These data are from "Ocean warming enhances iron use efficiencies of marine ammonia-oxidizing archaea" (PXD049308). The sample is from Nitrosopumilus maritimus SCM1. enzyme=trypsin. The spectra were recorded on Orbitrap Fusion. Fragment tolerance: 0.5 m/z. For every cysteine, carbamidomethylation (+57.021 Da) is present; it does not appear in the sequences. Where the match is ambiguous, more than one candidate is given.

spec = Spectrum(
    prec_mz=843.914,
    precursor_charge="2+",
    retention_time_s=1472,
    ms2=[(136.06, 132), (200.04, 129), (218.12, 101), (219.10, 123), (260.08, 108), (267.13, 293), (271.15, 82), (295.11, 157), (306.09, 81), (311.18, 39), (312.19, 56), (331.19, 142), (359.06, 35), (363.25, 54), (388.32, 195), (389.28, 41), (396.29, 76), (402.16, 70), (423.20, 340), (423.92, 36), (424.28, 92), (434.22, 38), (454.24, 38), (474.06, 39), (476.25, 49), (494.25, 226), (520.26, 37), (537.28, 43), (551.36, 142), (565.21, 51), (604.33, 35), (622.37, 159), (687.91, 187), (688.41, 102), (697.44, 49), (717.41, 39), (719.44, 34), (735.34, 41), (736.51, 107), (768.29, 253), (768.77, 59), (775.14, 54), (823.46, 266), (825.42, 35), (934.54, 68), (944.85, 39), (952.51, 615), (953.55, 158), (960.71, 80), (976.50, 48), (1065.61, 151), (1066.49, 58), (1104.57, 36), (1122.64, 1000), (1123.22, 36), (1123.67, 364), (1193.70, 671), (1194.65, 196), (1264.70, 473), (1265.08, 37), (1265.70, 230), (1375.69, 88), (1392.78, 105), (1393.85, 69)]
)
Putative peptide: YMQAAGIESNAYGLAK, near certain
Modified residues: none
Calculated mass: 1685.8083 Da
Source protein: LPPG domain containing protein (Nmar_0626, A9A393)
Residues: 249-264
Measured neutral mass: 1685.813 Da
Residues the ladder does not order: Y1-M2, N10-A11, A15-K16
Labelled peaks: y11 (1122.64), y12 (1193.70), y9 (952.51), y13 (1264.70), b3 (423.20), a2 (267.13), y8 (823.46), b4 (494.25), y12+i (1194.65), y4 (388.32), y14-H2O^2 (687.91), y6 or b6 (622.37), y9+i (953.55), b2 (295.11), y10 (1065.61), y5 (551.36), y3 (331.19), y7 (736.51), y14 (1392.78), y2 (218.12), y14-NH3 (1375.69), y14+i (1393.85), y10+i (1066.49), b5 (565.21), b4-H2O (476.25), a5 (537.28), y4+i (389.28), b7 (735.34), b7-H2O (717.41), y11-H2O (1104.57), b6-H2O (604.33), y7-NH3 (719.44)